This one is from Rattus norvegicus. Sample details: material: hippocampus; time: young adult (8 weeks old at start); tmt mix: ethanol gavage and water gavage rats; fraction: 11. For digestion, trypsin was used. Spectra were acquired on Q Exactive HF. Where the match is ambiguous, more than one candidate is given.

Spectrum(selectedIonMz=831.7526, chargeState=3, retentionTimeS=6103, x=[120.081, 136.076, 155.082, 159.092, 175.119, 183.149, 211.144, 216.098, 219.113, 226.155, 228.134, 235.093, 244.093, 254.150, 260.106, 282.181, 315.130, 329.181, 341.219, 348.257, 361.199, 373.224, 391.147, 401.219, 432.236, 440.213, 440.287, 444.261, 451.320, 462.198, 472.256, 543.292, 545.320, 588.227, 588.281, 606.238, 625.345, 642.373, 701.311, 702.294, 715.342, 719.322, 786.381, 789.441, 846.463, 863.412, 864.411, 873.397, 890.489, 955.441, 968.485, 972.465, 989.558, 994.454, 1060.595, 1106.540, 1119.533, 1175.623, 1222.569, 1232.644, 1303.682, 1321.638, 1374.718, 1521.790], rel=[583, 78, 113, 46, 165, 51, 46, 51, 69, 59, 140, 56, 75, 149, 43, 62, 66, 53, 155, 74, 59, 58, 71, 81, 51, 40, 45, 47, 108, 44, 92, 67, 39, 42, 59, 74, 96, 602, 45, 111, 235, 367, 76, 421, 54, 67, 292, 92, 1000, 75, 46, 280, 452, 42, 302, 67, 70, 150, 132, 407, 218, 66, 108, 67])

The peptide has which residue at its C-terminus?
Arginine, written R.

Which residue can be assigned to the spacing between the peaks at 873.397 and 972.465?
The gap equals 99.068 and corresponds to valine (V), which has a residue mass of 99.068.

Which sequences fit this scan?
MMQTNIPGVFAAGDAVTFPLAWR [high]

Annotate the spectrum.
y1 175.119; y2 361.199; y3 432.236; y4 545.320; y5 642.373; y6 789.441; y7 890.489; y8 989.558; y9 1060.595; y10 1175.623; y11 1232.644; y12 1303.682; y13 1374.718; y14 1521.790; b3 391.147; b5 606.238; b6 719.322; b8 873.397; b9 972.465; b10 1119.533; y5-NH3 625.345; b5-H2O 588.227; b6-H2O 701.311; b6-NH3 702.294; b9-NH3 955.441; a2 235.093; internal PG 155.082; internal IP-CO 183.149; internal IP 211.144; internal TN 216.098; internal FA 219.113; internal NI 228.134; internal AGD 244.093; internal PGV 254.150; internal MQ 260.106; internal PLA 282.181; internal AAGD 315.130; internal TNI 329.181; internal PGVF 401.219; internal PGVFA 472.256; internal PGVFAA 543.292; imm F 120.081; imm W 159.092

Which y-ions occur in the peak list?
y1, y2, y3, y4, y5, y6, y7, y8, y9, y10, y11, y12, y13 and y14.

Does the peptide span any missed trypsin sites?
No missed cleavages.

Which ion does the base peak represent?
m/z 890.489 is identified as y7, representing the last 7 residues (TFPLAWR), charge 1+.

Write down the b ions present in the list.
b3, b5, b6, b8, b9 and b10.